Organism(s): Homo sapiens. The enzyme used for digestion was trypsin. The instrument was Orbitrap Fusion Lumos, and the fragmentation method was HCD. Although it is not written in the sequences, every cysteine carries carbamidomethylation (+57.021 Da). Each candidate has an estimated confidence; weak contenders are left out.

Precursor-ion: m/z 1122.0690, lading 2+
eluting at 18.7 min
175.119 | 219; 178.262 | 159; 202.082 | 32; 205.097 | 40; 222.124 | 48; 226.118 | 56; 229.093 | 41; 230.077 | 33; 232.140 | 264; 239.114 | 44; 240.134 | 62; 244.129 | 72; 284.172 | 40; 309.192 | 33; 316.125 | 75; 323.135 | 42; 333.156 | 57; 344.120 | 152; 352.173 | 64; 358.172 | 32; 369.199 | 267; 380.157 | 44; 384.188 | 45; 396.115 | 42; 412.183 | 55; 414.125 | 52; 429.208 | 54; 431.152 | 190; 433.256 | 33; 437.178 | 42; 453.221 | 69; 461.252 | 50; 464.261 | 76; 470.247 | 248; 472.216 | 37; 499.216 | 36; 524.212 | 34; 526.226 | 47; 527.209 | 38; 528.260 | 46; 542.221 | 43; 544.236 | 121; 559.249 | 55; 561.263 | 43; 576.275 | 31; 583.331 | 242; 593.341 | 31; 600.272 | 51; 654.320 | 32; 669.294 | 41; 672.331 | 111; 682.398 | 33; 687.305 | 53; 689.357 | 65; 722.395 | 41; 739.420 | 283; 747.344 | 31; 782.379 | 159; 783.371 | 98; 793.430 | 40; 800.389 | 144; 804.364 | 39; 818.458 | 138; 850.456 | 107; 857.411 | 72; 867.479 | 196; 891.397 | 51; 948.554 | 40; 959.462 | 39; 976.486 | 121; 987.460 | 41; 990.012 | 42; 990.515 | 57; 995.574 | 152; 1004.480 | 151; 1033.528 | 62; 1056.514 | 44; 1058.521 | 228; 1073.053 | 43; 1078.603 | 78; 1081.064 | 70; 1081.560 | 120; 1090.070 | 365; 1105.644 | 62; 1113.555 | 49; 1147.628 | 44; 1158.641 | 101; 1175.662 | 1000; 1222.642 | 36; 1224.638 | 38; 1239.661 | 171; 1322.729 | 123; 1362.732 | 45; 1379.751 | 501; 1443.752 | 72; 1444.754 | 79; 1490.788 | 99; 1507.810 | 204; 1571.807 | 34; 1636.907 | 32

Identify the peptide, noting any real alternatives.
1) ISGGNDKQGFPM[Oxidation]KQGVLTHGR, probability 99%

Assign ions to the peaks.
175.12 -> y1 | 202.08 -> int(SGG) | 229.09 -> int(GGN) | 232.14 -> y2 | 240.13 -> b3-H2O | 316.13 -> int(SGGN) | 333.16 -> int(QGF) | 344.12 -> int(GGND) | 352.17 -> y3-NH3 | 358.17 -> int(NDK) | 369.20 -> y3 | 412.18 -> b5-NH3 | 429.21 -> b5 | 453.22 -> y4-NH3 | 461.25 -> int(KQGF) | 470.25 -> y4 | 526.23 -> b6-H2O | 527.21 -> b6-NH3 | 544.24 -> b6 | 583.33 -> y5 | 654.32 -> b7-H2O | 672.33 -> b7 | 682.40 -> y6 | 722.40 -> y7-NH3 | 739.42 -> y7 | 782.38 -> b8-H2O | 800.39 -> b8 | 818.46 -> y15-CH4SO++ | 850.46 -> y15++ | 857.41 -> b9 | 867.48 -> y8 | 976.49 -> a10 | 987.46 -> b10-NH3 | 995.57 -> y9 | 1004.48 -> b10 | 1056.51 -> y20-H2O++ | 1090.07 -> precursor-CH4SO++ | 1113.56 -> precursor-NH3++ | 1175.66 -> y11-CH4SO | 1222.64 -> y11-NH3 | 1239.66 -> y11 | 1322.73 -> y12-CH4SO | 1379.75 -> y13-CH4SO | 1443.75 -> y13 | 1444.75 -> y13 iso1 | 1507.81 -> y14-CH4SO | 1571.81 -> y14